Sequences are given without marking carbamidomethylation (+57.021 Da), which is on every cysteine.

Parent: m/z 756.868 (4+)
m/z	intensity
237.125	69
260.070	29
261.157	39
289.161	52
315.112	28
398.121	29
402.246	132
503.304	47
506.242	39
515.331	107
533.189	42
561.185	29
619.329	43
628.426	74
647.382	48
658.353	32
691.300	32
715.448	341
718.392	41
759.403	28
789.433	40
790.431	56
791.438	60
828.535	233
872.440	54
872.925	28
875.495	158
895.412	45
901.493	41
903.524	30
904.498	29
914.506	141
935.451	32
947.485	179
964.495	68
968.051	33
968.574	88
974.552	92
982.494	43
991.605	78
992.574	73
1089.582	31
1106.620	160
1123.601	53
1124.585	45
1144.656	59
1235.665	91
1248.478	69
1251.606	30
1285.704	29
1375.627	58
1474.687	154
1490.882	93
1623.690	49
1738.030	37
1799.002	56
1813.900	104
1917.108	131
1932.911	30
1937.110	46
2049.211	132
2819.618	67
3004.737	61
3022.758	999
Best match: AVACQQAEHTHAAVPCGIMDQFVSVLGK
Match confidence: low
Neutral mass: 3023.443 Da
What each peak is: y_10 = 1123.601; b_13 = 1375.627; b_14 +V = 1474.687

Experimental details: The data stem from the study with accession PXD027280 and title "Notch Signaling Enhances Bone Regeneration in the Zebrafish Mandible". Source species: Danio rerio. Recorded for this sample: material: regenerating mandible tissue. Enzyme used for proteolysis: trypsin. Data acquired on Q Exactive HF. Fragments with a clear isotope pattern were recalculated as singly charged ions.